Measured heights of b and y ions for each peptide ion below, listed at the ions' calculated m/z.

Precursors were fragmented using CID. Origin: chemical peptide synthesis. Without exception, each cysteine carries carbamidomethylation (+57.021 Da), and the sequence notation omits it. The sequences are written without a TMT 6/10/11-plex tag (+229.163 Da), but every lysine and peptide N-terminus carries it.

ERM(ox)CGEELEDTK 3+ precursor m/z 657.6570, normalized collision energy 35
477.323 ... 100 (y2)
569.247 ... 60 (b7^2)
592.350 ... 60 (y3)
625.789 ... 60 (b8^2)
690.310 ... 40 (b9^2)
721.393 ... 40 (y4)
747.824 ... 60 (b10^2)
834.477 ... 20 (y5)

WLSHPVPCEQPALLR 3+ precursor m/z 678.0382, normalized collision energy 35
288.203 ... 1 (y2)
377.216 ... 30 (b4^2)
416.250 ... 3 (b1)
425.742 ... 15 (b5^2)
472.324 ... 1 (y4)
475.276 ... 53 (b6^2)
493.758 ... 2 (y8^2)
523.803 ... 2 (b7^2)
529.334 ... 4 (b2)
542.284 ... 64 (y9^2)
569.377 ... 10 (y5)
591.819 ... 1 (y10^2)
603.818 ... 1 (b8^2)
616.366 ... 15 (b3)
640.345 ... 10 (y11^2)
668.339 ... 1 (b9^2)
697.436 ... 5 (y6)
708.874 ... 1 (y12^2)
732.369 ... 5 (b10^2)
752.390 ... 3 (y13^2)
753.424 ... 49 (b4)
808.932 ... 1 (y14^2)
816.414 ... 2 (b12^2)
826.478 ... 8 (y7)
850.477 ... 1 (b5)
872.956 ... 3 (b13^2)
929.498 ... 3 (b14^2)
949.546 ... 33 (b6)
986.509 ... 4 (y8)
1083.562 ... 100 (y9)
1182.630 ... 1 (y10)
1279.683 ... 2 (y11)

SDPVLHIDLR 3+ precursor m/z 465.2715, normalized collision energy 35
175.119 ... 9 (y1)
288.203 ... 100 (y2)
327.190 ... 12 (y5^2)
383.732 ... 14 (y6^2)
403.230 ... 8 (y3)
432.229 ... 91 (b2)
433.266 ... 18 (y7^2)
439.750 ... 21 (b6^2)
481.793 ... 70 (y8^2)
496.292 ... 5 (b7^2)
516.314 ... 15 (y4)
529.282 ... 6 (b3)
553.806 ... 98 (b8^2)
610.348 ... 4 (b9^2)
628.350 ... 19 (b4)
653.373 ... 19 (y5)
741.434 ... 19 (b5)
766.457 ... 9 (y6)

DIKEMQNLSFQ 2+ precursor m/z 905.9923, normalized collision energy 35
294.145 ... 2 (y2)
345.197 ... 10 (b1)
458.281 ... 5 (b2)
538.315 ... 6 (b5^2)
602.344 ... 17 (b6^2)
659.365 ... 100 (b7^2)
715.908 ... 69 (b8^2)
736.362 ... 2 (y6)
759.424 ... 65 (b9^2)
815.539 ... 12 (b3)
832.958 ... 32 (b10^2)
867.403 ... 1 (y7)
944.582 ... 11 (b4)
1075.622 ... 9 (b5)
1203.681 ... 10 (b6)
1317.724 ... 7 (b7)
1353.703 ... 3 (y9)
1430.808 ... 6 (b8)
1466.787 ... 7 (y10)
1517.840 ... 4 (b9)
1664.908 ... 1 (b10)